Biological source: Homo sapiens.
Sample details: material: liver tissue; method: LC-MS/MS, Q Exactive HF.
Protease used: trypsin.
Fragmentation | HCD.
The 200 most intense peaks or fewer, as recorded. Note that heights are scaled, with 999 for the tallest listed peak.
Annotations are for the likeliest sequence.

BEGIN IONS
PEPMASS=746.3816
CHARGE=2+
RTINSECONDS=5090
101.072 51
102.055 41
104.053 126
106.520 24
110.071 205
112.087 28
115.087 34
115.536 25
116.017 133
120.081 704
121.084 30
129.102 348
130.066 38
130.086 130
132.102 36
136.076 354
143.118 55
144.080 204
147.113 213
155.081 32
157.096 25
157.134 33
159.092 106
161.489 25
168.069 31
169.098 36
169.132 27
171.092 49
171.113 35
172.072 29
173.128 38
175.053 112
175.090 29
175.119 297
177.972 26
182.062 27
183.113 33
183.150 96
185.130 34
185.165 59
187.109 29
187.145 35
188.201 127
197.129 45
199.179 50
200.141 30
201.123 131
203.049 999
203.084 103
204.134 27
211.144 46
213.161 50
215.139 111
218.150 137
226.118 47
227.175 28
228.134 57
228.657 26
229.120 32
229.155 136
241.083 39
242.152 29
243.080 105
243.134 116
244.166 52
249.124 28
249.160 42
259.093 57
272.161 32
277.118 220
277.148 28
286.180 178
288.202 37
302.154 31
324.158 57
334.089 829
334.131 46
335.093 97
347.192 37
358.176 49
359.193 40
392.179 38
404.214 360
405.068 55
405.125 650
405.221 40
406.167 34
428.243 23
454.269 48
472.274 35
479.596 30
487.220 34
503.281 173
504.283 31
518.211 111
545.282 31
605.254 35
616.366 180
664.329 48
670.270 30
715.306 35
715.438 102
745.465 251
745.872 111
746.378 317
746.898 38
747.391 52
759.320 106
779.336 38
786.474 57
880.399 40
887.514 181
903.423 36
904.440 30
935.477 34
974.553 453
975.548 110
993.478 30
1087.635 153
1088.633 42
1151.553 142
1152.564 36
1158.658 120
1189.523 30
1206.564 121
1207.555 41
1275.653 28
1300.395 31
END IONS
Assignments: 102.055: imm E, 104.053: imm M, 129.102: y1-H2O, 130.086: y1-NH3, 143.118: int AV-CO, 147.113: y1, 157.096: int VG, 157.134: int AL-CO, 171.113: int AV, 175.053: a1, 175.090: int MA-CO, 185.130: int AL, 185.165: int VL-CO, 200.141: y2-H2O, 201.123: y2-NH3, 203.049: b1, 203.084: int MA, 213.161: int VL, 218.150: y2, 272.161: int ALS, 334.089: b2, 335.093: b2 M+1, 347.192: y3, 359.193: int STAV, 404.214: y4, 405.125: b3, 405.221: y4 M+1, 503.281: y5, 504.283: y5 M+1, 518.211: b4, 616.366: y6, 715.438: y7, 746.378: precursor(2+), 759.320: b7-H2O, 786.474: y8, 887.514: y9, 974.553: y10, 975.548: y10 M+1, 1087.635: y11, 1088.633: y11 M+1
Leading candidate: (ac)-C(cam)MALSTAVLVGEAK - 0.99
Elemental formula: C63H110N16O21S2; Error: +0.9 ppm; Matched intensity: 52%; Backbone bonds with an ion: 13 of 13; Protein's organism: Homo sapiens; Order not fixed by the main ion series: none